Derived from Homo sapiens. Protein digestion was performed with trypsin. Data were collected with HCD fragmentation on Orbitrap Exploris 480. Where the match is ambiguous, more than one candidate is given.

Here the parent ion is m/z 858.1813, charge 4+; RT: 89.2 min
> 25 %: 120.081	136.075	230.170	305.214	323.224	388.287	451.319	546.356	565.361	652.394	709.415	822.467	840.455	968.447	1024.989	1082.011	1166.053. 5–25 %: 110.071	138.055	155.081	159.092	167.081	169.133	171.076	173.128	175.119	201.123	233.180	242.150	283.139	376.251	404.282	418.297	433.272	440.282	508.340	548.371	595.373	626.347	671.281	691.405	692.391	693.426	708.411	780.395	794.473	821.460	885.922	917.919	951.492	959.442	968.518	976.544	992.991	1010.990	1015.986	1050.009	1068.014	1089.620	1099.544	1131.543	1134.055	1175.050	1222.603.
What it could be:
1. [TMTpro]-QIFEPGLGM[Oxidation]EHC[Carbamidomethyl]DTLNVSLQMGSNK[TMTpro], 0.99
Mods: a TMTpro tag on the N-terminus, oxidation on M9, carbamidomethylation on C12 and a TMTpro tag on K25
Chemical formula: C134[13C]14H239N35[15N]4O47S3
Error: -1.8 ppm
Bond coverage: 19 of 24
From protein: Calponin-1 (CNN1, P51911)
Taxon: Homo sapiens
Fragment annotation: 110.071 -> immonium H | 120.081 -> immonium F | 155.081 -> internal-PG | 173.128 -> internal-SL-CO | 201.123 -> internal-SL | 242.150 -> internal-LQ | 305.214 -> cleaved tag | 433.272 -> b(1)+ | 451.319 -> y(1)+ | 546.356 -> b(2)+ | 565.361 -> y(2)+ | 652.394 -> y(3)+ | 691.405 -> y(4)-H2O+ | 692.391 -> y(4)-NH3+ | 693.426 -> b(3)+ | 709.415 -> y(4)+ | 780.395 -> b(11)++ | 794.473 -> a(4)+ | 822.467 -> b(4)+ | 840.455 -> y(5)+ | 917.919 -> b(13)++ | 951.492 -> y(6)-NH3+ | 959.442 -> b(14)-H2O++ | 968.447 -> b(14)++ | 968.518 -> y(6)+ | 976.544 -> b(6)+ | 1015.986 -> b(15)-H2O++ | 1024.989 -> b(15)++ | 1082.011 -> b(16)++ | 1089.620 -> b(7)+ | 1131.543 -> b(17)++ | 1166.053 -> b(18)-H2O++ | 1175.050 -> b(18)++ | 1222.603 -> b(19)-H2O++